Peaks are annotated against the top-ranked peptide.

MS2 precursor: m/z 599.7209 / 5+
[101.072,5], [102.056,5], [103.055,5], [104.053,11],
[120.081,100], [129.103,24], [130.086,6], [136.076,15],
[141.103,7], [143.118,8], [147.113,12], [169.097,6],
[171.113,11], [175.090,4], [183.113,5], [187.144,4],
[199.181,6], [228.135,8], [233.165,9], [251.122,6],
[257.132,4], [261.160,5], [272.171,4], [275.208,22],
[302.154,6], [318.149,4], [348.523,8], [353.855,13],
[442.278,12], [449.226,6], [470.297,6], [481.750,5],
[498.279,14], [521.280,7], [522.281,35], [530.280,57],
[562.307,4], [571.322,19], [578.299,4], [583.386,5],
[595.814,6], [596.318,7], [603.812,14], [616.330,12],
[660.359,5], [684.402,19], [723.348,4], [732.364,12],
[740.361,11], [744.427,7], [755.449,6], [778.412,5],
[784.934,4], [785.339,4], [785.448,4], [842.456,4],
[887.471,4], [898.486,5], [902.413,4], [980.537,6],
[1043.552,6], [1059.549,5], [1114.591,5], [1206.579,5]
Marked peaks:
ion	m/z
immonium E	102.056
immonium M	104.053
immonium F	120.081
y_1-H2O	129.103
y_1-NH3	130.086
internal-PA-CO	141.103
a_2	143.118
y_1	147.113
internal-PA	169.097
b_2	171.113
internal-NI	228.135
internal-FL-CO	233.165
internal-FL	261.160
y_2	275.208
b_3	302.154
y_9+++	353.855
b_4	449.226
internal-IKEV	470.297
y_8++	481.750
y_9-CH4SO++	498.279
y_9-H2O++	521.280
y_9++	530.280
b_5	562.307
p-NH3^5	596.318
y_10++	603.812
y_5	616.330
y_11++	660.359
b_13++	732.364
y_6	744.427
y_23+++	898.486
b_19-H2O++	1043.552
y_9	1059.549
b_11	1206.579
Ranking:
- VAMFLTDSNNIKEVLLFPAM[Oxidation]KPEDKK: 99%
Modified residues: oxidation on M20; Chemical formula: C135H220N32O40S2; Theoretical neutral mass: 2993.5606 Da; Mass error: +2.5 ppm; Backbone bonds with an ion: 14 of 25; From protein: Lysine--tRNA ligase (KARS1, Q15046); Protein positions: 554-579; Neutral mass: 2993.568 Da; Order taken from the database: V1-A2, T6-I11, K12-E13, V14-L15, A19-M20, P22-D24

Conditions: Sample origin: Homo sapiens. Sample conditions: extract: whole proteome; method: triplex SILAC (light/medium/heavy), basic reversed-phase fractionation, Q Exactive; silac mix: light DMSO, medium lenalidomide 1 uM, heavy lenalidomide 10 uM; fraction: 11. Digestion protease: trypsin. The method of fragmentation was HCD.